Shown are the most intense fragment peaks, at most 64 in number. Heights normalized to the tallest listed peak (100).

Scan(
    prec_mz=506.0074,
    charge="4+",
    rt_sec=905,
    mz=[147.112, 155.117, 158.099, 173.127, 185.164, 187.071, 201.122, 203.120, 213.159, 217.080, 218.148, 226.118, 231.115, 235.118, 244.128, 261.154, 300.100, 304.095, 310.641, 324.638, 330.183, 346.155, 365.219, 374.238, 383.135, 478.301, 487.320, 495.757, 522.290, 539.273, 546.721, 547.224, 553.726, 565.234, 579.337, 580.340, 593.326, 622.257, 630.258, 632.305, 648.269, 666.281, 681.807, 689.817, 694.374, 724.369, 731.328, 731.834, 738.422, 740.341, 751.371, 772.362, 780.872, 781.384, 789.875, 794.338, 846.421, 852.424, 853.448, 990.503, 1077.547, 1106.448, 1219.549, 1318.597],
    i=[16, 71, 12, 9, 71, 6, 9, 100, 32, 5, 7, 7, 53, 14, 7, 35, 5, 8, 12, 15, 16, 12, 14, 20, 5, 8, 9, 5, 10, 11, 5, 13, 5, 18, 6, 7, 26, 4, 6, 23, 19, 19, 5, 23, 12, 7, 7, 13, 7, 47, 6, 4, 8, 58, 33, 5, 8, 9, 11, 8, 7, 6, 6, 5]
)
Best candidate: VMVIVTDGESHDNHLLNK - 0.99
Mods: none | Elemental formula: C86H141N25O29S | Theoretical neutral mass: 2020.0048 Da | Precursor mass error: -2.1 ppm | Matched intensity: 56% | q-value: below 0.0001 | Taxon: Canis lupus | Neutral mass: 2020.000 Da
Fragment assignments: [(147.112, "y1+"), (173.127, "internal VT-CO"), (185.164, "internal VI-CO"), (187.071, "internal GE"), (201.122, "internal VT"), (203.120, "a2+"), (213.159, "internal VI"), (217.080, "internal TD"), (231.115, "b2+"), (244.128, "y2-NH3+"), (261.154, "y2+"), (330.183, "b3+"), (374.238, "y3+"), (487.320, "y4+"), (495.757, "y8++"), (539.273, "y9++"), (632.305, "y11++"), (689.817, "y12++"), (731.834, "y13-NH3++"), (738.422, "y6+"), (740.341, "y13++"), (780.872, "y14-H2O++"), (789.875, "y14++"), (846.421, "y15++"), (853.448, "y7+"), (990.503, "y8+"), (1077.547, "y9+")]

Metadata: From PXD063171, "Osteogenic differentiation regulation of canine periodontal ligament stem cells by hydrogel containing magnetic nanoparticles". Sample source (organism): Canis lupus lupus. Experimental condition: material: periodontal ligament stem cells. Proteolysis was carried out with trypsin. Instrument: Q Exactive.